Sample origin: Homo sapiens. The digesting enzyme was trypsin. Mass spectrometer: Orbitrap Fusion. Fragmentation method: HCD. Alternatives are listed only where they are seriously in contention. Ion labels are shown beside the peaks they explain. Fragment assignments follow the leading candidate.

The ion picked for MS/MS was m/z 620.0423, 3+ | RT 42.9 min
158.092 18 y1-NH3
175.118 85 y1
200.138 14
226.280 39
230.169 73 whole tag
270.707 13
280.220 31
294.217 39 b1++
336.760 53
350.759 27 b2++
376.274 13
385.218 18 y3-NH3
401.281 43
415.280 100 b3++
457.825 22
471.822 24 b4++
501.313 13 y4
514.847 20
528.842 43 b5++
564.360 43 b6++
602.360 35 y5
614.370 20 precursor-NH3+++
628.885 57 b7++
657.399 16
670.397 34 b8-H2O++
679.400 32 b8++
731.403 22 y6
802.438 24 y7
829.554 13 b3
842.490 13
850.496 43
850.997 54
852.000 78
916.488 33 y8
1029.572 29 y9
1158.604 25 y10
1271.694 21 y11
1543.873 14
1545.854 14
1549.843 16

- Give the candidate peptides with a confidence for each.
  (+229.16)-K(+229.16)IELNAETVNLR
Reliability: 0.99

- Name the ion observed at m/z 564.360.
  You are looking at b6++ at m/z 564.360, which corresponds to the first 6 residues (KIELNA), charge 2+.

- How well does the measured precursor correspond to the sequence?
  m/z (calc) = 620.0436; error = -2.1 ppm.

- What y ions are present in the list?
  y1, y4, y5, y6, y7, y8, y9, y10 and y11.